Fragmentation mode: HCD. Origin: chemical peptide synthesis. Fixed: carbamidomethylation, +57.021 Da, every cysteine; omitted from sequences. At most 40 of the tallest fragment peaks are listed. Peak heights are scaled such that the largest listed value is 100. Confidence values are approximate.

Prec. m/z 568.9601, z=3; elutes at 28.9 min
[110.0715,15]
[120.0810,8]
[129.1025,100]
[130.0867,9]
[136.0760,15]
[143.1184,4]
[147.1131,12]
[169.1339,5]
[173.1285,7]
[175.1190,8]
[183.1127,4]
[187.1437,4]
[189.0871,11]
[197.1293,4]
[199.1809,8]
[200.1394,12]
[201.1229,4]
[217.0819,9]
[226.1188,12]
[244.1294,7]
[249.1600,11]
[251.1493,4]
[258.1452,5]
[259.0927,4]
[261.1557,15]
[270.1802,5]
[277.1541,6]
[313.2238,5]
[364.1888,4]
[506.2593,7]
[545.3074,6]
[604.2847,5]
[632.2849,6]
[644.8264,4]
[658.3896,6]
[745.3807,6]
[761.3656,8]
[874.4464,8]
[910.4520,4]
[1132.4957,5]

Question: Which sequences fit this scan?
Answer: AKLYSMHLEEEINK
Estimated probability: 0.99

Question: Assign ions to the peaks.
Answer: y1 (147.1131) | y2 (261.1557) | y6 (761.3656) | y7 (874.4464) | y8^2 (506.2593) | b2 (200.1394) | b3 (313.2238) | y1-H2O (129.1025) | y1-NH3 (130.0867) | y2-NH3 (244.1294) | b2-NH3 (183.1127) | b5-H2O (545.3074) | internal LYS (364.1888) | imm H (110.0715) | imm Y (136.0760)

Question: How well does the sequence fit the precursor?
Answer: theoretical_mz=568.9590; error=+1.9 ppm.

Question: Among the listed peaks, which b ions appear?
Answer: b2 and b3.

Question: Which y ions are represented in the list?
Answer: y1, y2, y6, y7 and y8.

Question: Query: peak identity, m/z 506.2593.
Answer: m/z 506.2593 is identified as y8^2, representing the last 8 residues (HLEEEINK), charge 2+.